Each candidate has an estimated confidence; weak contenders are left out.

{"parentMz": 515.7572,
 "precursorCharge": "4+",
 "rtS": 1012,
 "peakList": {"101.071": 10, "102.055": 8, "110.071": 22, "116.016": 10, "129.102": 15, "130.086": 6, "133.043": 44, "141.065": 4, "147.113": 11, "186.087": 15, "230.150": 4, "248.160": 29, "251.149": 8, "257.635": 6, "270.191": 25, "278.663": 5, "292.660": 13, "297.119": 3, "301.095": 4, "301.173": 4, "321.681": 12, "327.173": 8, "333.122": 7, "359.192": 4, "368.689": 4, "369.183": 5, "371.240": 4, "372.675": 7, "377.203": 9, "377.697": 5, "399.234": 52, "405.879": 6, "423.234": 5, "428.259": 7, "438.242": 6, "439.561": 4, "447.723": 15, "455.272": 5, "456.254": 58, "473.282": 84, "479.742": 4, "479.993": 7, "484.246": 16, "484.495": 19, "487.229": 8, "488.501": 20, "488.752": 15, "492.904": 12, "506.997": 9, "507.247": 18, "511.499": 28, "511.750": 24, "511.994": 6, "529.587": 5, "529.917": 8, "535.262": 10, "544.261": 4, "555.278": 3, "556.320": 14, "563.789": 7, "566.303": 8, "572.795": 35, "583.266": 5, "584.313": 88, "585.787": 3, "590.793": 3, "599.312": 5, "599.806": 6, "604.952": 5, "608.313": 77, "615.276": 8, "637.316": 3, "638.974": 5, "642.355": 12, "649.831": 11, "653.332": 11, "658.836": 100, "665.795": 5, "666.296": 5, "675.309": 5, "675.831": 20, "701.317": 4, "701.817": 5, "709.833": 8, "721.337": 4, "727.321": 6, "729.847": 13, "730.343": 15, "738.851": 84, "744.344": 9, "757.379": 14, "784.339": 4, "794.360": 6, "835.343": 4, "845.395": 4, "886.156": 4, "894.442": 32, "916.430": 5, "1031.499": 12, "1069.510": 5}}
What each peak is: 101.071 (immonium Q), 102.055 (immonium E), 110.071 (immonium H), 129.102 (y(1)-18), 130.086 (y(1)-17), 133.043 (immonium C(cam)), 147.113 (y(1)), 186.087 (int. GQ), 230.150 (y(2)-18), 248.160 (y(2)), 251.149 (int. LH), 257.635 (y(4)^2+), 270.191 (b(2)), 292.660 (b(5)^2+), 321.681 (y(5)^2+), 333.122 (int. C[+57.0215]TA), 359.192 (y(3)-18), 371.240 (a(3)), 372.675 (b(6)^2+), 377.203 (y(3)), 399.234 (b(3)), 405.879 (y(10)^3+), 423.234 (int. TALH), 428.259 (a(4)), 438.242 (b(4)-18), 439.561 (y(11)^3+), 447.723 (y(7)^2+), 456.254 (b(4)), 492.904 (y(12)^3+), 507.247 (y(8)-18^2+), 511.499 (prec-17^4+), 511.750 (prec-17^4+ 13C), 556.320 (a(5)), 563.789 (y(9)-18^2+), 566.303 (b(5)-18), 572.795 (y(9)^2+), 584.313 (b(5)), 599.312 (y(10)-18^2+), 599.806 (y(10)-17^2+), 604.952 (b(15)^3+), 608.313 (y(10)^2+), 642.355 (y(5)), 649.831 (y(11)-18^2+), 658.836 (y(11)^2+), 701.317 (b(12)-17^2+), 701.817 (b(12)-17^2+ 13C), 709.833 (b(12)^2+), 727.321 (b(6)-17), 729.847 (y(12)-18^2+), 730.343 (y(12)-17^2+), 738.851 (y(12)^2+), 744.344 (b(6)), 757.379 (y(6)), 794.360 (y(13)-17^2+), 845.395 (b(7)), 894.442 (y(7)), 916.430 (b(8)), 1031.499 (y(8))
Sequence: RLEGQC[+57.0215]TALHHDKHETK, probability 99%
Elemental formula: C85H138N30O28S
Calculated mass: 2059.0018 Da
Precursor error: -1.0 ppm
Bond coverage: 15 of 16
Taxon: Homo sapiens
Neutral mass: 2059.000 Da
Order not fixed by the main ion series: R1-L2

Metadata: This sample is of Homo sapiens origin. Digestion: trypsin. Note that fragmentation was by HCD.